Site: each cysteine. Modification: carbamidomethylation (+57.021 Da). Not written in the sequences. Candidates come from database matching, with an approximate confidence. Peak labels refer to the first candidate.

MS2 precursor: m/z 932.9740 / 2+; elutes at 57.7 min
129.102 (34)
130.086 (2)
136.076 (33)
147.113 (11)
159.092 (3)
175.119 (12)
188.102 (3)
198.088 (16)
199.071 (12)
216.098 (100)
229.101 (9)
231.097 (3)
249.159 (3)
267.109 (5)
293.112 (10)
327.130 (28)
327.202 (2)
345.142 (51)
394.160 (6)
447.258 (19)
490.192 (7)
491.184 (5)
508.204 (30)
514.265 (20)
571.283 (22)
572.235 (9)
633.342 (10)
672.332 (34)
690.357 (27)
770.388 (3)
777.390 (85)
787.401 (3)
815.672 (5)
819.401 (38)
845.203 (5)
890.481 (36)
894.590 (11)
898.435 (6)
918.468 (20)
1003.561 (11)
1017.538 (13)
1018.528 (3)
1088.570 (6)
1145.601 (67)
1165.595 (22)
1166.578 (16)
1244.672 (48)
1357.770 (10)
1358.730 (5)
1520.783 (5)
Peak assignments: 147.113 = y1 | 514.265 = y4 | 571.283 = y5 | 672.332 = y6 | 819.401 = y7 | 918.468 = y8 | 1017.538 = y9 | 1088.570 = y10 | 1145.601 = y11 | 1244.672 = y12 | 216.098 = b2 | 345.142 = b3 | 508.204 = b4 | 129.102 = y1-H2O | 130.086 = y1-NH3 | 198.088 = b2-H2O | 199.071 = b2-NH3 | 327.130 = b3-H2O | 490.192 = b4-H2O | 491.184 = b4-NH3 | 188.102 = a2 | 231.097 = int TE | 267.109 = int HE | 293.112 = int EY | 327.202 = int VGAV | 394.160 = int TEY | 447.258 = int VVFT | 136.076 = immonium Y
Best match: NTEYIVGAVVFTGHETK
ID confidence: near certain, 99%
Modifications: none
Molecular formula: C84H129N21O27
Theoretical neutral mass: 1863.9367 Da
Error: -1.7 ppm
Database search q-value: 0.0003
Protein: Phospholipid-transporting ATPase 3 (ALA3, Q9XIE6)
Order not shown by the fragments: N1-T2, H14-T16

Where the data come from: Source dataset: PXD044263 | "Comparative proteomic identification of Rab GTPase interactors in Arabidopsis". Source organism: Arabidopsis thaliana. The sample: strain: Col-0; material: roots; treatment: naphthyl acetic acid; dose: 5 µM; time: 3 days after treatment (17 days growth); medium: 0.3x Murashige and Skoog, 1% sucrose, liquid; extract: anti-GFP co-immunoprecipitation of crosslinked microsomes. For digestion, trypsin was used. Tandem mass spectra were obtained on Q Exactive.